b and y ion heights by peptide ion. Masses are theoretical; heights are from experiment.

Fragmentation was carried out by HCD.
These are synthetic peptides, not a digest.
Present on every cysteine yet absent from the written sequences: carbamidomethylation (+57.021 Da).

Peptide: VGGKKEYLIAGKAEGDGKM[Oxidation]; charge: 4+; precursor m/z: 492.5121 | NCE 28
157.097 7 b(2)
166.053 17 y(1)
351.170 7 y(3)
364.850 7 y(11)³⁺
381.711 7 b(7)²⁺
438.253 23 b(8)²⁺
454.711 20 y(9)²⁺
482.277 3 b(14)³⁺
490.229 100 y(10)²⁺
494.795 17 b(9)²⁺
523.218 13 y(5)
530.313 3 b(10)²⁺
546.771 70 y(11)²⁺
601.332 3 b(18)³⁺
603.313 10 y(12)²⁺
604.317 17 y(17)³⁺
623.324 77 y(18)³⁺
652.261 7 y(6)
723.298 10 y(7)
762.414 7 b(7)
875.499 10 b(8)

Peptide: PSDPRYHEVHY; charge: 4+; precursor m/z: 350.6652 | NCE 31
182.081 47 y(1)
185.092 13 b(2)
300.119 100 b(3)
319.140 33 y(2)
367.514 77 y(8)³⁺
418.208 7 y(3)
424.190 2 y(6)²⁺
427.201 3 b(7)²⁺
491.723 3 b(8)²⁺
502.241 4 y(7)²⁺
547.251 9 y(4)
550.767 2 y(8)²⁺

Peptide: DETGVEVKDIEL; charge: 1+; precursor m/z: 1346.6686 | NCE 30
245.077 10 b(2)
346.124 9 b(3)
403.146 16 b(4)
502.214 30 b(5)
617.350 51 y(5)
631.257 50 b(6)
716.419 24 y(6)
730.325 29 b(7)
845.461 15 y(7)
858.420 8 b(8)
973.447 100 b(9)
1001.551 4 y(9)
1086.531 55 b(10)
1102.599 6 y(10)
1215.574 26 b(11)

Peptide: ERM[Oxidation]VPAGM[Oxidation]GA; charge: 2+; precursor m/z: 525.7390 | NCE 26
147.076 27 y(2)
286.151 2 b(2)
294.112 16 y(3)
315.157 2 b(5)²⁺
351.133 15 y(4)
379.187 24 b(7)²⁺
422.170 5 y(5)
433.186 5 b(3)
452.704 71 b(8)²⁺
481.215 29 b(9)²⁺
519.223 94 y(6)
532.255 100 b(4)
618.292 2 y(7)
629.308 6 b(5)
700.345 39 b(6)
757.366 51 b(7)
765.327 1 y(8)
904.402 30 b(8)
961.423 3 b(9)

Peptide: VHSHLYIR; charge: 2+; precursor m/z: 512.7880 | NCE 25
175.119 7 y(1)
237.135 51 b(2)
324.167 9 b(3)
394.724 7 y(6)²⁺
451.266 6 y(3)
461.226 2 b(4)
463.254 65 y(7)²⁺
564.350 8 y(4)
574.310 1 b(5)
701.409 27 y(5)
788.441 100 y(6)
850.457 4 b(7)
925.500 1 y(7)

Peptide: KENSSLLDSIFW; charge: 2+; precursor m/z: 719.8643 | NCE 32
205.097 91 y(1)
352.166 100 y(2)
372.188 3 b(3)
386.714 4 b(7)²⁺
444.227 2 b(8)²⁺
459.220 5 b(4)
487.743 5 b(9)²⁺
546.252 5 b(5)
659.336 25 b(6)
772.420 25 b(7)
887.447 27 b(8)
974.479 43 b(9)
1087.563 50 b(10)
1234.631 17 b(11)

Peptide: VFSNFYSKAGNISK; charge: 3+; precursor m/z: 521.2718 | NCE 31
147.113 11 y(1)
234.145 20 y(2)
247.144 13 b(2)
347.229 3 y(3)
402.732 3 y(8)²⁺
461.272 1 y(4)
484.264 6 y(9)²⁺
518.293 12 y(5)
557.798 19 y(10)²⁺
589.330 20 y(6)
614.820 16 y(11)²⁺
658.336 100 y(12)²⁺
717.425 9 y(7)
731.870 61 y(13)²⁺
804.457 29 y(8)
967.521 26 y(9)
1114.589 9 y(10)
1228.632 1 y(11)

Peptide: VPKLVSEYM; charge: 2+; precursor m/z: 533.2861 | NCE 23
150.058 85 y(1)
197.128 10 b(2)
313.122 68 y(2)
325.223 5 b(3)
377.229 8 b(7)²⁺
438.307 10 b(4)
442.164 3 y(3)
458.761 49 b(8)²⁺
483.752 100 y(8)²⁺
529.196 22 y(4)
537.376 42 b(5)
624.408 7 b(6)
628.265 3 y(5)
741.349 5 y(6)
753.451 83 b(7)
869.444 23 y(7)
916.514 99 b(8)
966.496 43 y(8)

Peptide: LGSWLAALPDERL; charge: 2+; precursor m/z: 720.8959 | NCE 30
132.102 2 y(1)
171.113 4 b(2)
258.145 6 b(3)
288.203 5 y(2)
417.246 33 y(3)
444.224 17 b(4)
532.273 2 y(4)
557.308 5 b(5)
592.327 2 y(10)²⁺
628.345 3 b(6)
629.325 68 y(5)
699.382 6 b(7)
742.409 32 y(6)
812.466 2 b(8)
813.446 56 y(7)
884.484 100 y(8)
997.568 36 y(9)
1183.647 4 y(10)
1270.679 1 y(11)
1327.700 2 y(12)

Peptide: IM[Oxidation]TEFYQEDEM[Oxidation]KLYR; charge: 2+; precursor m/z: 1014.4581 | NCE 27
175.119 50 y(1)
261.127 92 b(2)
338.182 42 y(2)
362.174 42 b(3)
451.266 42 y(3)
491.217 50 b(4)
579.361 17 y(4)
638.285 25 b(5)
695.819 8 y(10)²⁺
726.397 25 y(5)
769.353 42 y(11)²⁺
801.349 17 b(6)
833.875 17 y(12)²⁺
855.439 50 y(6)
884.398 100 y(13)²⁺
929.407 17 b(7)
957.916 42 y(14)²⁺
970.466 42 y(7)
1099.509 75 y(8)
1173.477 8 b(9)
1227.567 92 y(9)
1390.631 100 y(10)
1537.699 67 y(11)
1666.742 17 y(12)
1767.789 50 y(13)

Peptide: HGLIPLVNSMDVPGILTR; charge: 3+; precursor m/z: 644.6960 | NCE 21
175.119 2 y(1)
259.658 3 b(5)²⁺
276.167 3 y(2)
316.200 1 b(6)²⁺
328.708 36 y(6)²⁺
365.734 10 b(7)²⁺
378.242 5 y(7)²⁺
389.251 8 y(3)
421.256 25 b(4)
422.756 7 b(8)²⁺
466.272 24 b(9)²⁺
501.276 1 y(9)²⁺
531.792 2 b(10)²⁺
559.356 5 y(5)
589.305 15 b(11)²⁺
601.814 5 y(11)²⁺
631.393 20 b(6)
638.840 10 b(12)²⁺
656.409 100 y(6)
730.461 27 b(7)
755.477 11 y(7)
772.419 2 b(15)²⁺
844.504 8 b(8)
870.504 38 y(8)
931.536 10 b(9)
1001.545 11 y(9)
1088.577 7 y(10)
1177.603 21 b(11)
1202.620 5 y(11)
1276.672 11 b(12)

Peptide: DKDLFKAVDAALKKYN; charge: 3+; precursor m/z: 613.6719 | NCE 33
133.061 17 y(1)
244.129 38 b(2)
296.124 10 y(2)
333.203 9 y(5)²⁺
359.156 38 b(3)
368.721 19 y(6)²⁺
404.240 54 y(7)²⁺
409.724 13 b(7)²⁺
424.219 45 y(3)
459.258 18 b(8)²⁺
461.753 13 y(8)²⁺
472.240 20 b(4)
511.287 12 y(9)²⁺
516.772 20 b(9)²⁺
546.806 17 y(10)²⁺
552.314 50 y(4)
587.809 5 b(11)²⁺
610.854 29 y(11)²⁺
619.309 21 b(5)
665.398 36 y(5)
684.388 48 y(12)²⁺
736.435 27 y(6)
740.930 41 y(13)²⁺
747.404 13 b(6)
772.446 13 b(14)²⁺
798.443 100 y(14)²⁺
807.472 24 y(7)
818.441 17 b(7)
853.977 9 b(15)²⁺
917.509 12 b(8)
922.499 39 y(8)
1021.568 16 y(9)
1032.536 16 b(9)
1092.605 16 y(10)
1174.610 10 b(11)
1287.694 6 b(12)